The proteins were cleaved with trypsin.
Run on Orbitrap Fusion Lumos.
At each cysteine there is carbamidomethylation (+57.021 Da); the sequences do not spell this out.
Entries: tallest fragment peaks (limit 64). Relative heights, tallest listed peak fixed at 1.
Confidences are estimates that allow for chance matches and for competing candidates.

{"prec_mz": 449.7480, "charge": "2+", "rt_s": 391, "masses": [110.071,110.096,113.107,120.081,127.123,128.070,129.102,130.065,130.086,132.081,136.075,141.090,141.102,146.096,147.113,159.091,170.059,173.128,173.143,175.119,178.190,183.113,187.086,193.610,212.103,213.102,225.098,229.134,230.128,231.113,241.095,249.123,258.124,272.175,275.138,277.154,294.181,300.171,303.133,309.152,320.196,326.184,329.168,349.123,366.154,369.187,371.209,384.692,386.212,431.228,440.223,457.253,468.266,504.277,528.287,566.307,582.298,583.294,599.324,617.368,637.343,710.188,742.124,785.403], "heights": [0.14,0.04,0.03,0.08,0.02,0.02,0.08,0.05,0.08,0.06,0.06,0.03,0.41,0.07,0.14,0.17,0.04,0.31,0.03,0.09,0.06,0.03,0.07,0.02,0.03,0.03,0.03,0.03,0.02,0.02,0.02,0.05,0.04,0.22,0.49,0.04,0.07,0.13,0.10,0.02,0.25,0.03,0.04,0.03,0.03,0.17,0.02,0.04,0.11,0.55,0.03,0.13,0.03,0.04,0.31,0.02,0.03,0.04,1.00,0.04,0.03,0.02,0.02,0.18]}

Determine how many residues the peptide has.
The peptide is 8 residues long.

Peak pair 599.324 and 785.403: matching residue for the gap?
They sit 186.079 apart, and that matches tryptophan (W) (residue mass 186.079).

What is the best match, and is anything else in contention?
IWAAAPNR, confident, 99%

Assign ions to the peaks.
159.091 [imm. W]; 175.119 [y1+]; 212.103 [internal-PN]; 229.134 [y4++]; 230.128 [internal-WA-CO]; 258.124 [internal-WA]; 272.175 [a2+]; 300.171 [b2+]; 369.187 [y3-NH3+]; 371.209 [b3+]; 384.692 [y7-NH3++]; 386.212 [y3+]; 440.223 [y4-NH3+]; 457.253 [y4+]; 528.287 [y5+]; 582.298 [y6-NH3+]; 599.324 [y6+]; 785.403 [y7+]

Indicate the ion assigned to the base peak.
What appears at m/z 599.324 is y6+, namely the last 6 residues (AAAPNR), charge 1+.

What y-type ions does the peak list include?
y1, y3, y4, y5, y6 and y7.

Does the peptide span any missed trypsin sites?
No missed sites.

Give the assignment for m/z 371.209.
m/z: 371.209 | Ion: b3+ | Description: the first 3 residues (IWA), charge 1+